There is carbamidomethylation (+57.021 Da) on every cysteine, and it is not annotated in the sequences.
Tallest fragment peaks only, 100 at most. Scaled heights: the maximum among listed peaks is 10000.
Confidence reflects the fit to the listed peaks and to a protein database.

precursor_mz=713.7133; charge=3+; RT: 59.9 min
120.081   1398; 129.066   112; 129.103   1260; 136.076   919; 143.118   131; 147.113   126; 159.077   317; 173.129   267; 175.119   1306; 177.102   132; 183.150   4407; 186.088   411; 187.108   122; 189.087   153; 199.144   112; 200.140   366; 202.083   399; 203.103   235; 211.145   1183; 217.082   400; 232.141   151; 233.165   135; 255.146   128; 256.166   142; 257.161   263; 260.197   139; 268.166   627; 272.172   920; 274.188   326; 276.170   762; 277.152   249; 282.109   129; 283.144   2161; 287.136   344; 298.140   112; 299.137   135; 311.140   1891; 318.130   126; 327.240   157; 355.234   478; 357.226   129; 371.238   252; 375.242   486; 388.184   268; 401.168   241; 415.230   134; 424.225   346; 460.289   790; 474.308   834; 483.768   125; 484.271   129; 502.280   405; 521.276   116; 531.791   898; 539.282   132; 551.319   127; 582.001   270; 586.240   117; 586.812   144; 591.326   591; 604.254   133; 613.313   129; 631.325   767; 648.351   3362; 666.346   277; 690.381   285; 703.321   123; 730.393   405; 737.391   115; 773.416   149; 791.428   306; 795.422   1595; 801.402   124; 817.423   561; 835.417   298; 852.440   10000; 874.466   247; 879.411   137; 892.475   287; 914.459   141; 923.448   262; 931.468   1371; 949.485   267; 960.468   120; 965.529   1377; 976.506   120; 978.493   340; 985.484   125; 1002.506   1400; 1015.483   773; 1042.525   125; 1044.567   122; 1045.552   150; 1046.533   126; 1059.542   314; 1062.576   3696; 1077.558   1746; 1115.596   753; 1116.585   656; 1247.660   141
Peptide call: FKVVSETTGQPIGFGMSVVR
Assignment confidence: near certain, 99%
Modified residues: none
Chemical formula: C96H155N25O28S
Error: -0.6 ppm
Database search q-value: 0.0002
Neutral mass: 2138.118 Da
Order not fixed by the main ion series: F1-K2, S5-E6, S17-V18
Interpreted peaks: [(120.081, "imm. F"), (159.077, "TG internal"), (175.119, "y1"), (183.150, "PI-CO internal"), (186.088, "GQ internal"), (187.108, "VS internal"), (189.087, "SE-CO internal"), (199.144, "VV internal"), (203.103, "TT internal"), (211.145, "PI internal"), (217.082, "SE internal"), (257.161, "y2-NH3"), (268.166, "PIG internal"), (272.172, "b5-H2O^2+"), (274.188, "y2"), (276.170, "b2"), (283.144, "GQP internal"), (287.136, "TGQ internal"), (318.130, "SET internal"), (327.240, "KVV internal"), (357.226, "b3-H2O"), (375.242, "b3"), (388.184, "TTGQ internal"), (415.230, "PIGF internal"), (460.289, "y4"), (474.308, "b4"), (531.791, "y10^2+"), (539.282, "b10^2+"), (586.812, "y11-H2O^2+"), (591.326, "y5"), (631.325, "y6-NH3"), (648.351, "y6"), (666.346, "y13-NH3^2+"), (690.381, "b6"), (737.391, "b14-H2O^2+"), (773.416, "b7-H2O"), (791.428, "b7"), (795.422, "y7"), (835.417, "y8-NH3"), (852.440, "y8"), (874.466, "b8-H2O"), (892.475, "b8"), (949.485, "b9"), (965.529, "y9"), (1044.567, "y10-H2O"), (1045.552, "y10-NH3"), (1059.542, "b10-H2O"), (1062.576, "y10"), (1077.558, "b10"), (1247.660, "y12")]

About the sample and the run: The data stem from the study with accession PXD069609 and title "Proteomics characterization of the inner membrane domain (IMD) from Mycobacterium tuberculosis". Sample: Mycobacterium tuberculosis TBR27. Sample conditions: material: inner membrane domain fraction; medium: Middlebrook 7H9 with OADC. Proteolysis: trypsin. Spectra from Q Exactive.